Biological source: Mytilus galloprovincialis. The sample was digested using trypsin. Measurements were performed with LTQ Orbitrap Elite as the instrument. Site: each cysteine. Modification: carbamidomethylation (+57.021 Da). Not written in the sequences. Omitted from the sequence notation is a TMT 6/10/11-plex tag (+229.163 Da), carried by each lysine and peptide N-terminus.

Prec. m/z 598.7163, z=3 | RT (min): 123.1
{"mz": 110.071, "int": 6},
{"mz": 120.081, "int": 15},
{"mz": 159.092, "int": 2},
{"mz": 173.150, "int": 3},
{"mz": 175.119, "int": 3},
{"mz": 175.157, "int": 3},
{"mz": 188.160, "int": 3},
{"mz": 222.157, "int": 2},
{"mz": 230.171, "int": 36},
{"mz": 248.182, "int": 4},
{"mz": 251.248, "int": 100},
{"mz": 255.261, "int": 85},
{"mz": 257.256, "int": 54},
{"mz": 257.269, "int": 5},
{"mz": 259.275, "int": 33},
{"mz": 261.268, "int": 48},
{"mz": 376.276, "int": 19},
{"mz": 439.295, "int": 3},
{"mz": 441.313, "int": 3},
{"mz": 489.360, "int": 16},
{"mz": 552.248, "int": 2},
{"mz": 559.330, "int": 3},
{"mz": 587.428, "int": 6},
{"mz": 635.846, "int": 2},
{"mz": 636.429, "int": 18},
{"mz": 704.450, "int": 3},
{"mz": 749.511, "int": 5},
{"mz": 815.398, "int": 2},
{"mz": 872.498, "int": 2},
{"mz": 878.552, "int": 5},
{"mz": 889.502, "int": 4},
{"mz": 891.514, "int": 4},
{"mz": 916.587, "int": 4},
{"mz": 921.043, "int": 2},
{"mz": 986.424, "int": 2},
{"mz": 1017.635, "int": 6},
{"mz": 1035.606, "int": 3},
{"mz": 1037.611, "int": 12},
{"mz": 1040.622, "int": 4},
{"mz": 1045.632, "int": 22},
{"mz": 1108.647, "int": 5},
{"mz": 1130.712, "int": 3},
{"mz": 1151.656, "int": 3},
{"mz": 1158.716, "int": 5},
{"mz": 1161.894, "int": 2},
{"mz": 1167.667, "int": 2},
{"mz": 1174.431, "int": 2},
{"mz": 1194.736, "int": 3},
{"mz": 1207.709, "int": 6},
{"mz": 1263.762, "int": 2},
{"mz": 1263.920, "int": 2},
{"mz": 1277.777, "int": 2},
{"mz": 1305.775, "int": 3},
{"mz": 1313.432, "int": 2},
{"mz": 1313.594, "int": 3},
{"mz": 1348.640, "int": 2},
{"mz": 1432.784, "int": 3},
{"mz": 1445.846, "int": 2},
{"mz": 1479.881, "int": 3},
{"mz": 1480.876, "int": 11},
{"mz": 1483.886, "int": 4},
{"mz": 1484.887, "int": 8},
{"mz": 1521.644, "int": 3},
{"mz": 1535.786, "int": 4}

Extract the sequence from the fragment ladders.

Precursor neutral mass is 1793.127 Da (m/z 598.7163, charge state 3+).

The y ladder begins at 19.018 (water plus a proton) and is read from the C-terminus:
y1 376.276: +357.258 = K(+229.16)
y2 489.360: +113.084 = L/I
y3 636.429: +147.069 = F
y4 749.511: +113.082 = L/I
y5 878.552: +129.041 = E
y7 1108.647: +230.095 = tentatively E + T, or M + V, order unknown
y8 1207.709: +99.062 = V
End of the y ladder to MH+: 586.43 = K(+229.16) with the terminal +229.16

b fragments, read from the N-terminus, starting with one proton (1.007):
b1 587.428: +586.421 = K(+229.16) with the terminal +229.16
b? 916.587: +329.159 = residues left unassigned
b? 1045.632: +129.045 = E
b? 1158.716: +113.084 = L/I
b? 1305.775: +147.059 = F
Between the last b ion and the whole peptide (MH+ - H2O): 470.35 = tentatively K(+229.16) + L/I, order unknown

These steps get as far as KV{230.095}ELFLK, leaving the gaps open. Leu and Ile weigh the same, so both are written L.

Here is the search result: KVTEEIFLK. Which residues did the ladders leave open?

230.095 = TE (calculated 230.090)
Its calculated mass is 1793.127 Da, and the precursor gives 1793.127.

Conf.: 99%
What each peak is:
230.17	intact tag
1045.63	b5
376.28	y1
636.43	y3
489.36	y2
120.08	Imm-F
1017.64	a5
1207.71	y8
587.43	b1
1158.72	b6
878.55	y5
1108.65	y7
749.51	y4
916.59	b4
1130.71	a6
1305.78	b7